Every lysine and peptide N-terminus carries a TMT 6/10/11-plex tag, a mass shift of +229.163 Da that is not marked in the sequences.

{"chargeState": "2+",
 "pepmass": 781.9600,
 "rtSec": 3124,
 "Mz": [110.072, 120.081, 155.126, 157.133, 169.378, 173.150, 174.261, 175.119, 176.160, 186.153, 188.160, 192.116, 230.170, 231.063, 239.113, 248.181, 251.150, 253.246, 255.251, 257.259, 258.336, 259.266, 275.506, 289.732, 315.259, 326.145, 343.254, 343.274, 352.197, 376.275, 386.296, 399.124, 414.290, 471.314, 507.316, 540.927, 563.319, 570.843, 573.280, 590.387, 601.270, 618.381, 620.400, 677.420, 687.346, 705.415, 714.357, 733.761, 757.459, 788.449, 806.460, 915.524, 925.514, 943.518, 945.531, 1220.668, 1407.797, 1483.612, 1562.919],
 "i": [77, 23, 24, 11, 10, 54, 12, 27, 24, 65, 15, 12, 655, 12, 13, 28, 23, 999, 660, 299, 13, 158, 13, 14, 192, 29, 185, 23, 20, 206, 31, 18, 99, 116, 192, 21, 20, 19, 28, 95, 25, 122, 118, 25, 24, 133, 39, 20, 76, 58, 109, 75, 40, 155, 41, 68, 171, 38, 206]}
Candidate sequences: {"IAGFSTHLMK": 0.99}
Monoisotopic mass: 1561.9056 Da; Precursor neutral mass: 1561.905 Da
Fragment ions:
230.170,intact tag
1562.919,p
376.275,y1
315.259,a1
507.316,y2
343.254,b1
943.518,b7
705.415,b5
618.381,b4
620.400,y3
471.314,b3
806.460,b6
414.290,b2
590.387,a4
110.072,imm H
757.459,y4
915.524,a7
1220.668,y9
788.449,b6-H2O
945.531,y6
925.514,b7-H2O
386.296,a2
326.145,int STH
677.420,a5
120.081,imm F
352.197,int THL

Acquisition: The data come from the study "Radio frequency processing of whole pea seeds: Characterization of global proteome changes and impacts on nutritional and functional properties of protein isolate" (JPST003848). Material from Lathyrus oleraceus subsp. oleraceus was analysed. Conditions of this sample: material: seed protein isolate. Digestion: trypsin. The spectra were recorded on Q Exactive.